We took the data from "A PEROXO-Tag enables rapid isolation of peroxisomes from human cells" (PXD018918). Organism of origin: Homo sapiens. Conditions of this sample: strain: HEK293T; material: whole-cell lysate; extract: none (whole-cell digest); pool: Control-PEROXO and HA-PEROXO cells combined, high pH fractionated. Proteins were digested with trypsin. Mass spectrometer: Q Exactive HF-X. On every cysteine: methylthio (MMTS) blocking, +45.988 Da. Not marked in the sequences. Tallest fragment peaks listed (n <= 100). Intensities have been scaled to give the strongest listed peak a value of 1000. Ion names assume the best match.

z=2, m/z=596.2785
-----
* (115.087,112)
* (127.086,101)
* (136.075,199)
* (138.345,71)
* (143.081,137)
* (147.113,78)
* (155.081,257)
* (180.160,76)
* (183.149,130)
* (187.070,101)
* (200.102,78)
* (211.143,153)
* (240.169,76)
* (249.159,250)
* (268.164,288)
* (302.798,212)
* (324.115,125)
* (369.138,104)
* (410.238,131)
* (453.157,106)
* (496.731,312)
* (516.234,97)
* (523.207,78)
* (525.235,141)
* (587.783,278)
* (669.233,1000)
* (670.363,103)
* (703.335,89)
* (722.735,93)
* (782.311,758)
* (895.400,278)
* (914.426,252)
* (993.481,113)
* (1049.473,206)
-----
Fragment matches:
| m/z | ion |
|---|---|
| 324.12 | y2 |
| 453.16 | y3 |
| 669.23 | y5 |
| 782.31 | y6 |
| 895.40 | y7 |
| 496.73 | y8++ |
| 1049.47 | y9 |
| 525.24 | y9++ |
| 143.08 | b2 |
| 200.10 | b3 |
| 410.24 | b5 |
| 516.23 | y9-H2O++ |
| 115.09 | a2 |
| 127.09 | int. GP-CO |
| 155.08 | int. GP |
| 183.15 | int. PL-CO |
| 211.14 | int. PL |
| 268.16 | int. GPL |
Best candidate: AAGPLLTDECR - near certain
PTMs: only the fixed ones | Chemical formula: C48H82N14O17S2 | Calculated mass: 1190.5424 Da | Share of listed intensity explained: 67% | Cleavages seen: 7 of 10 | Residues the ladder does not order: T7-D8, C10-R11